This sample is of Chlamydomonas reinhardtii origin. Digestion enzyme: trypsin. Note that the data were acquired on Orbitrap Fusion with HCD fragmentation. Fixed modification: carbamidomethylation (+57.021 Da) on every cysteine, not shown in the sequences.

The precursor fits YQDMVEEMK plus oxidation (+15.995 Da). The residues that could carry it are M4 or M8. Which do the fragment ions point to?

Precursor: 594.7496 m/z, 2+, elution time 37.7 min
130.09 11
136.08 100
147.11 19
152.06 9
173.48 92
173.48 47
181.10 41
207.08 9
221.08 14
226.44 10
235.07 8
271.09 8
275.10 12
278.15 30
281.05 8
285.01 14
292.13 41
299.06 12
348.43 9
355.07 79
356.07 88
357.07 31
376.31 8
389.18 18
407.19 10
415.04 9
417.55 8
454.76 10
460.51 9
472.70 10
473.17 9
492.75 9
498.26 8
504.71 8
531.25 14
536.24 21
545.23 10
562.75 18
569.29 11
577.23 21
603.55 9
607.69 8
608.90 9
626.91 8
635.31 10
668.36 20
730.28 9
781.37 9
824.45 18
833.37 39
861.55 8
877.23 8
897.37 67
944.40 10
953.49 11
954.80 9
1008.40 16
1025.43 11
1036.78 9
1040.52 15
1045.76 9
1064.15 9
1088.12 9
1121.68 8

The answer is M4, corresponding to YQDM(ox)VEEMK. The signal assigned to y2 at 278.15, y4 at 536.24 and y5 at 635.31 is compatible with M4 and not with M8.

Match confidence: 99%
Assigned peaks: {"y1-NH3": 130.09, "Imm-Y": 136.08, "y1": 147.11, "b2-NH3": 275.10, "y2": 278.15, "b2": 292.13, "y3-H2O": 389.18, "y3": 407.19, "y4": 536.24, "p-CH4SO++": 562.75, "y5": 635.31, "y7-CH4SO": 833.37, "y7": 897.37, "y8-NH3": 1008.40, "y8": 1025.43}
Likely also present: M(ox)SEGVVATSYK, charge 2, m/z 594.29; its peaks: b2 235.07, y4 498.26, y5 569.29, y6 668.36, y8 824.45, y9 953.49, y10 1040.52